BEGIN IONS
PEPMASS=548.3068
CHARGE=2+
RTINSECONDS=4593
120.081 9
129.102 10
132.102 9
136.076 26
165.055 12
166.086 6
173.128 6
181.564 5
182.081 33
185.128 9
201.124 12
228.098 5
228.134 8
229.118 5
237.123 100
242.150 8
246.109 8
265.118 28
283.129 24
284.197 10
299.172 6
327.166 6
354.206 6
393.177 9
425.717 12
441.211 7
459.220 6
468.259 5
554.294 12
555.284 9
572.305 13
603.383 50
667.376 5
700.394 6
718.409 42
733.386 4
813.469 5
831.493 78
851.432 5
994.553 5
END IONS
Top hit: TYLDTRTLL (prob. 0.99)
Mods: none
Elemental formula: C49H82N12O16
Theoretical neutral mass: 1094.5972 Da
Intensity explained: 59%
Backbone bonds with an ion: 6 of 8
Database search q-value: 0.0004
Protein: F-box only protein 41 (FBXO41, Q8TF61)
Protein positions: 562-570
Explained peaks: a2 at 237.123; y7 at 831.493; y5 at 603.383; y6 at 718.409; b2 at 265.118; immonium Y at 136.076; int LD-CO at 201.124; y1 at 132.102; y6-H2O at 700.394; y8 at 994.553; b7 at 851.432; int LD at 229.118

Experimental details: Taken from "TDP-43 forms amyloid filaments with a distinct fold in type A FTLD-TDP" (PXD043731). The sample was taken from Homo sapiens. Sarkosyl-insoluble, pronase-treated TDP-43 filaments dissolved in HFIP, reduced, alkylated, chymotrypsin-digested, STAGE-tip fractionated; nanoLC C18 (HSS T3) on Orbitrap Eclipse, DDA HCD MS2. For digestion, chymotrypsin was used. Measured on Orbitrap Eclipse (HCD).